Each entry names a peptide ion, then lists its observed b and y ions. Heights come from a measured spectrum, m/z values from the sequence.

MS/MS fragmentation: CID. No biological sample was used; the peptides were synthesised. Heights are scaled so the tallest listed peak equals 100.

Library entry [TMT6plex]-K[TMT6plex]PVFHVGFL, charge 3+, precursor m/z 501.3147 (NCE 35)
279.170 10 y2
294.218 8 b1²⁺
336.192 2 y3
392.278 5 b3²⁺
435.260 9 y4
458.258 87 y8²⁺
465.812 37 b4²⁺
534.342 100 b5²⁺
572.319 1 y5
583.876 34 b6²⁺
587.428 2 b1
612.387 30 b7²⁺
685.921 11 b8²⁺
915.509 3 y8
930.618 1 b4

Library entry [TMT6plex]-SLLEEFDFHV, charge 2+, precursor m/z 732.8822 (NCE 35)
255.145 14 y2
317.202 2 b1
397.179 1 y6²⁺
402.214 24 y3
430.286 3 b2
517.241 4 y4
518.243 1 y8²⁺
543.370 7 b3
664.309 8 y5
672.413 16 b4
674.343 92 b9²⁺
793.352 5 y6
801.456 22 b5
922.394 2 y7
948.524 10 b6
1035.478 2 y8
1063.551 100 b7
1210.619 88 b8

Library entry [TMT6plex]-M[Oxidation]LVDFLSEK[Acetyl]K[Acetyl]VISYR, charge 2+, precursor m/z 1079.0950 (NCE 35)
338.182 3 y2
377.206 8 b1
425.214 20 y3
489.293 3 y7²⁺
490.290 9 b2
538.298 14 y4
553.814 1 y8²⁺
589.358 12 b3
597.330 2 y9²⁺
637.367 12 y5
675.862 2 b9²⁺
704.385 30 b4
727.406 2 y11²⁺
760.915 4 b10²⁺
784.920 4 y12²⁺
807.472 14 y6
810.449 1 b11²⁺
834.454 15 y13²⁺
851.453 15 b5
866.991 11 b12²⁺
890.996 6 y14²⁺
910.508 3 b13²⁺
964.538 27 b6
977.578 35 y7
992.039 4 b14²⁺
1051.570 24 b7
1106.620 11 y8
1180.612 10 b8
1193.652 45 y9
1306.737 19 y10
1350.718 9 b9
1453.805 100 y11
1520.823 6 b10
1568.832 37 y12
1619.892 7 b11
1667.900 17 y13
1732.976 7 b12
1780.984 15 y14
1983.071 5 b14

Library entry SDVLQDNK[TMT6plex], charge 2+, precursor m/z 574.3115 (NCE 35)
203.066 1 b2
302.135 44 b3
367.206 17 y4²⁺
376.276 27 y1
415.219 43 b4
423.748 51 y5²⁺
473.282 34 y6²⁺
490.319 39 y2
530.795 10 y7²⁺
543.277 61 b5
605.346 100 y3
658.304 17 b6
733.404 84 y4
772.347 9 b7
846.488 16 y5
945.557 1 y6

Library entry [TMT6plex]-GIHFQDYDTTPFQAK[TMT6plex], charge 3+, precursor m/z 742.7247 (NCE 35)
376.276 15 y1
400.276 1 b2
406.734 3 b5²⁺
410.250 31 y5²⁺
447.313 22 y2
460.774 6 y6²⁺
464.248 10 b6²⁺
537.335 6 b3
545.780 8 b7²⁺
568.811 1 y8²⁺
575.371 16 y3
603.293 31 b8²⁺
653.817 15 b9²⁺
684.403 4 b4
704.341 44 b10²⁺
707.856 6 y10²⁺
722.440 15 y4
752.867 1 b11²⁺
771.885 1 y11²⁺
812.462 4 b5
819.493 100 y5
826.401 9 b12²⁺
845.420 1 y12²⁺
890.431 23 b13²⁺
920.540 8 y6
925.949 25 b14²⁺
927.489 5 b6
1021.588 7 y7
1090.552 2 b7
1136.615 4 y8
1205.579 4 b8
1299.678 1 y9
1306.627 3 b9
1407.674 15 b10

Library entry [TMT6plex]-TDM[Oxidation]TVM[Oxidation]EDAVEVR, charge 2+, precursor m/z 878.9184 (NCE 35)
274.187 20 y2
331.218 4 b1
403.230 2 y3
446.245 52 b2
502.298 3 y4
573.336 100 y5
593.280 4 b3
688.362 14 y6
694.328 4 b4
793.396 17 b5
817.405 7 y7
940.432 3 b6
964.440 6 y8
1063.509 5 y9
1069.474 6 b7
1164.557 4 y10
1184.501 49 b8
1255.538 3 b9
1311.592 24 y11
1354.607 6 b10
1426.619 4 y12
1483.649 23 b11
1582.718 6 b12

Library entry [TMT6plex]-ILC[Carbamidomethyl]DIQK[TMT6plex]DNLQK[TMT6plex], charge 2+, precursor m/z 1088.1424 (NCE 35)
343.254 6 b1
376.276 13 y1
456.338 8 b2
504.334 10 y2
602.377 3 y6²⁺
616.369 4 b3
617.418 7 y3
666.406 2 y7²⁺
722.915 44 b8²⁺
731.396 100 b4
779.937 5 b9²⁺
780.461 7 y9²⁺
836.479 3 b10²⁺
844.480 9 b5
846.488 16 y5
860.477 5 y10²⁺
900.508 9 b11²⁺
917.019 21 y11²⁺
972.539 10 b6
1203.746 11 y6
1329.797 11 b7
1331.805 9 y7
1444.823 82 b8
1558.866 6 b9
1559.916 11 y9
1671.950 7 b10
1719.946 6 y10
1800.009 9 b11
1833.030 8 y11

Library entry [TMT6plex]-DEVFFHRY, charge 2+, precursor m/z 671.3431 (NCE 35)
338.182 6 y2
345.197 34 b1
474.240 34 b2
475.241 11 y3
499.248 1 y7²⁺
502.756 13 b6²⁺
573.308 24 b3
580.806 100 b7²⁺
622.310 20 y4
720.377 30 b4
769.378 19 y5
867.445 49 b5
868.446 50 y6
997.489 40 y7
1004.504 16 b6

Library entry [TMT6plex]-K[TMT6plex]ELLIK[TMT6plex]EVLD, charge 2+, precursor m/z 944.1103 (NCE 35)
528.365 1 b5²⁺
586.379 3 y8²⁺
587.428 9 b1
706.994 28 b6²⁺
716.471 14 b2
771.515 100 b7²⁺
821.050 64 b8²⁺
829.555 15 b3
832.498 12 y5
877.592 52 b9²⁺
1055.723 11 b5
1058.666 6 y7
1171.750 7 y8
1300.792 6 y9

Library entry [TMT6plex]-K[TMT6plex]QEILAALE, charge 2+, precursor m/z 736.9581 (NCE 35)
479.310 10 b4²⁺
535.852 15 b5²⁺
571.371 51 b6²⁺
587.428 1 b1
606.889 100 b7²⁺
663.431 42 b8²⁺
844.529 1 b3
957.613 3 b4
1070.697 3 b5
1141.734 2 b6
1212.772 2 b7

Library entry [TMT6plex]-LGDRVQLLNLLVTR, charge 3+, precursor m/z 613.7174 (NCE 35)
175.119 3 y1
276.167 3 y2
336.206 13 b4²⁺
343.254 8 b1
358.227 3 y6²⁺
375.235 8 y3
385.740 3 b5²⁺
400.276 3 b2
414.769 2 y7²⁺
449.769 11 b6²⁺
471.311 2 y8²⁺
488.319 15 y4
506.311 14 b7²⁺
515.303 35 b3
535.340 6 y9²⁺
562.853 17 b8²⁺
584.874 15 y10²⁺
601.403 13 y5
619.875 52 b9²⁺
662.925 52 y11²⁺
671.404 2 b4
676.417 54 b10²⁺
715.446 29 y6
720.438 2 y12²⁺
732.959 100 b11²⁺
748.949 15 y13²⁺
770.472 2 b5
782.493 51 b12²⁺
828.530 23 y7
833.017 22 b13²⁺
898.531 2 b6
941.614 12 y8
1011.615 2 b7
1069.673 7 y9
1124.699 1 b8
1168.741 5 y10
1238.742 2 b9
1351.826 1 b10
1464.910 1 b11

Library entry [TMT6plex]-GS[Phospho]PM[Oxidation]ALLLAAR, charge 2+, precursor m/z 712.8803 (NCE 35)
246.156 1 y2
287.192 7 b1
317.193 4 y3
328.726 2 y6²⁺
430.277 5 y4
454.190 38 b2
543.361 7 y5
569.788 1 y10²⁺
656.445 9 y6
698.278 7 b4
727.482 6 y7
769.315 4 b5
882.399 6 b6
971.571 100 y9
995.483 5 b7
1108.568 4 b8
1179.605 2 b9
1250.642 5 b10